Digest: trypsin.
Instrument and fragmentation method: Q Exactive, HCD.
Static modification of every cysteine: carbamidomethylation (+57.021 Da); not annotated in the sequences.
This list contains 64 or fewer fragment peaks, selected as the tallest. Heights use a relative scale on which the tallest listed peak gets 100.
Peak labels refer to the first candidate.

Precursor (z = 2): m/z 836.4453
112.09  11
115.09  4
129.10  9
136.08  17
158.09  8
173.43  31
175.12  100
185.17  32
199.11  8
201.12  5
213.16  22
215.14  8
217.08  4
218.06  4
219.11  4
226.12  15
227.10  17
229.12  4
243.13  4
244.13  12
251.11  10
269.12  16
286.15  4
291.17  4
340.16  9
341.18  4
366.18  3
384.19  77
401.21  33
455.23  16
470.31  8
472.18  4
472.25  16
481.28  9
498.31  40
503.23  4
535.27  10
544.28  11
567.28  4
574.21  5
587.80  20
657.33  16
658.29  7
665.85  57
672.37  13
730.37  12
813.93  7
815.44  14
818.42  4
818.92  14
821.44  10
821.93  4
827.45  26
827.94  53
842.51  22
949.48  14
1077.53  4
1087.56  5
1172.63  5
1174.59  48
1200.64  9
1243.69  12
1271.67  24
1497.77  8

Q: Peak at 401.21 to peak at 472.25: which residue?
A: The separation is 71.04, consistent with alanine (A) at residue mass 71.04.

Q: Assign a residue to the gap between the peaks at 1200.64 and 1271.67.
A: A gap of 71.03 fits alanine (A), residue mass 71.04.

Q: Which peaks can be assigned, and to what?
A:
y_1 175.12
y_3-NH3 384.19
y_11²⁺ 665.85
precursor-NH3²⁺ 827.94
y_10 1174.59
b_4 498.31
y_3 401.21
a_2 185.17
precursor-H2O²⁺ 827.45
b_11 1271.67
b_2 213.16
y_10²⁺ 587.80
PE internal 227.10
immonium Y 136.08
y_4 472.25
y_11-NH3²⁺ 657.33
y_4-NH3 455.23
PQ internal 226.12
y_8 949.48
y_6 672.37
a_11 1243.69
y_12²⁺ 730.37
b_9²⁺ 544.28
immonium R-NH3 112.09
b_9-H2O²⁺ 535.27
b_4-NH3 481.28
b_10 1200.64
b_13 1497.77
y_1-NH3 158.09
a_4 470.31
PE-CO internal 199.11
SL internal 201.12
b_9 1087.56
PQNY internal 503.23
VE internal 229.12
y_9 1077.53
y_2-H2O 286.15

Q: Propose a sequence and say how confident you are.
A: LVERPQNYSLAPER
Probability correct: 99%
Next best: n/a